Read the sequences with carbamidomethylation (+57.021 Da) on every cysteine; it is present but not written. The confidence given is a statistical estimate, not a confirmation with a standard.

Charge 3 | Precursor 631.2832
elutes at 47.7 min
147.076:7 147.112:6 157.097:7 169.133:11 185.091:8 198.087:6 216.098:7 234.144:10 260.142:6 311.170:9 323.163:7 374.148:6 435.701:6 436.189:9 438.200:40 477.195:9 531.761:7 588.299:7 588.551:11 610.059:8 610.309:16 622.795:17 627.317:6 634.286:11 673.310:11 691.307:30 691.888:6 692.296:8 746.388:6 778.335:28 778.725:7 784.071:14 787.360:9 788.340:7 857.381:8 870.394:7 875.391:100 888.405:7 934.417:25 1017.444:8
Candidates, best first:
- MKGCPVNTEPSGPTCEK (99%)
Modified residues: only the fixed ones; Monoisotopic mass: 1890.8274 Da; Protein: Holocytochrome c-type synthase (HCCS, P53701); Protein positions: 32-48; Measured neutral mass: 1890.828 Da
Fragment annotation:
y1 +K 147.112
y3 +CE 436.189
y5 +PT 634.286
y6 +G 691.307
y7 +S 778.335
y8 +P 875.391
y8^2 438.200
y14^2 788.340
b2 +MK 260.142
b4 +GC 477.195
b6 +PV 673.310
b7 +N 787.360
b8 +T 888.405
b9 +E 1017.444
y8-H2O 857.381
b8-H2O 870.394
b8-H2O^2 435.701
int. PS-CO 157.097
int. PS 185.091
int. NT-H2O 198.087
int. NT 216.098
int. PVN 311.170

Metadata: The study's record names Homo sapiens and Mus musculus. Peptides were generated by digestion with trypsin. The mass spectrometer was Q Exactive.